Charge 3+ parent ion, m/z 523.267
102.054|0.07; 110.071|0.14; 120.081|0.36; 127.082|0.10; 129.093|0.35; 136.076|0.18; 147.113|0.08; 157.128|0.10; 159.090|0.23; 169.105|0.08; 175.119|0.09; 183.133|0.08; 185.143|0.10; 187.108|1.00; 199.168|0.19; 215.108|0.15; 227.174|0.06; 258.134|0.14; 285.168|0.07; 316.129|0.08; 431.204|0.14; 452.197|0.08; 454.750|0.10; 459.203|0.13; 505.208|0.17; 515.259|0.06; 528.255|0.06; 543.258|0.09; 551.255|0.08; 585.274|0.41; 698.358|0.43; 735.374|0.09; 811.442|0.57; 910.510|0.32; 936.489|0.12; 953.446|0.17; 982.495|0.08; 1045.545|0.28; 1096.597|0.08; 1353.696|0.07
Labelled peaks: 175.119 is y1; 528.255 is y4; 585.274 is y5; 698.358 is y6; 811.442 is y7; 910.510 is y8; 1096.597 is y9; 1353.696 is y12; 187.108 is a2; 227.174 is int IL; 316.129 is int EW; 102.054 is imm E; 110.071 is imm H; 159.090 is imm W
Sequences that fit:
- DVGAEWVILGHSER [confident, 99%]
Calculated monoisotopic mass: 1566.7791 Da; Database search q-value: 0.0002; Measured neutral mass: 1566.779 Da; Order taken from the database: D1-V2, G3-E5, H11-E13

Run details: The peptides come from proteins digested with trypsin.